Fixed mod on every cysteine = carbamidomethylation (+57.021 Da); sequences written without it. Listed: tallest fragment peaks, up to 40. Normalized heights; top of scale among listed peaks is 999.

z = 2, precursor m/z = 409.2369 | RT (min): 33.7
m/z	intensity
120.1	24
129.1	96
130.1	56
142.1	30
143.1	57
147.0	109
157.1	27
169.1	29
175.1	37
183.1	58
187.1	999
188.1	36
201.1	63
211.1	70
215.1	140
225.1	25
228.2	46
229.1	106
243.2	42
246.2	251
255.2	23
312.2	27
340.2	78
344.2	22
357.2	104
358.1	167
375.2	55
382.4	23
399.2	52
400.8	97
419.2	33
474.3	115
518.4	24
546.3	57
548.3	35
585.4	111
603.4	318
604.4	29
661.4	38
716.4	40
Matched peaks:
147.0 → y1 +K
246.2 → y2 +V
375.2 → y3 +E
474.3 → y4 +V
603.4 → y5 +E
716.4 → y6 +L
215.1 → b2 +TL
344.2 → b3 +E
129.1 → y1-H2O
228.2 → y2-H2O
357.2 → y3-H2O
358.1 → y3-NH3
585.4 → y5-H2O
187.1 → a2
604.4 → y5 M+1
Leading candidate: TLEVEVK
Reliability: 99%
Mods: none
Elemental formula: C36H64N8O13
Calculated mass: 816.4593 Da
Mass error: -0.0 ppm
Explained intensity: 69%
Backbone bonds with an ion: 6 of 6

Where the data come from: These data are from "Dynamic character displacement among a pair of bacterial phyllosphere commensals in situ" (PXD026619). Organisms in this study: Rhizobium sp. Leaf68 and Sphingomonas sp. Leaf257. Digestion protease: trypsin. Recorded with HCD fragmentation (instrument: Orbitrap Fusion). Fragments were measured at unit resolution, so match them within 0.5 m/z.